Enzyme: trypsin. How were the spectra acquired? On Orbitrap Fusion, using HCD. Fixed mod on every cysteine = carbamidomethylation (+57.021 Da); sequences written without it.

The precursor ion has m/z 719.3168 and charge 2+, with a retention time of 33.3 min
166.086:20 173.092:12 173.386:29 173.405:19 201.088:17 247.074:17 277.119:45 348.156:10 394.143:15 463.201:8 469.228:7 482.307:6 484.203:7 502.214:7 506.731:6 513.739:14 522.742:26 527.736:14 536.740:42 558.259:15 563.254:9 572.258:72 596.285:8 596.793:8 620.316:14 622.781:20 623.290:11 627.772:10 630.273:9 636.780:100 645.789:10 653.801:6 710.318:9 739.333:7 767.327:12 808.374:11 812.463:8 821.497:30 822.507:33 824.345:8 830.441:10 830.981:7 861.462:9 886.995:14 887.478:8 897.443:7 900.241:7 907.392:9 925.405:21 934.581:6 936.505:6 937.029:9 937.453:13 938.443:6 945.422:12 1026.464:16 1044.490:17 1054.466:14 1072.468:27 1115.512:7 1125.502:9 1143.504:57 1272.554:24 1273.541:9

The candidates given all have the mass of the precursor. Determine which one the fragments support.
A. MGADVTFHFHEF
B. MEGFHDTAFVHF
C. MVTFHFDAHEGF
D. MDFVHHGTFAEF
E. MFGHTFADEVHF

Choice D, MDFVHHGTFAEF. b and y ions with a match: 6 for A, 5 for B, 4 for C, 20 for D and 5 for E.

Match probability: 99%
Peak annotations:
ion	m/z
b11²⁺	636.780
b10²⁺	572.258
b10	1143.504
y2-H2O	277.119
b9²⁺	536.740
b9	1072.468
y9²⁺	522.742
b11	1272.554
b8	925.405
y1	166.086
internal AE	201.088
b2	247.074
y9	1044.490
y9-H2O	1026.464
b3	394.143
b9-H2O²⁺	527.736
y9-H2O²⁺	513.739
b9-H2O	1054.466
b6	767.327
internal AE-CO	173.092
y8	945.422
y7	808.374
b11-H2O²⁺	627.772
y3-H2O	348.156
b10-H2O	1125.502
p-H2O²⁺	710.318
b10-H2O²⁺	563.254
b5	630.273
b8-H2O	907.392
y10²⁺	596.285
b8²⁺	463.201
b7	824.345
a6	739.333
a10	1115.512
y11²⁺	653.801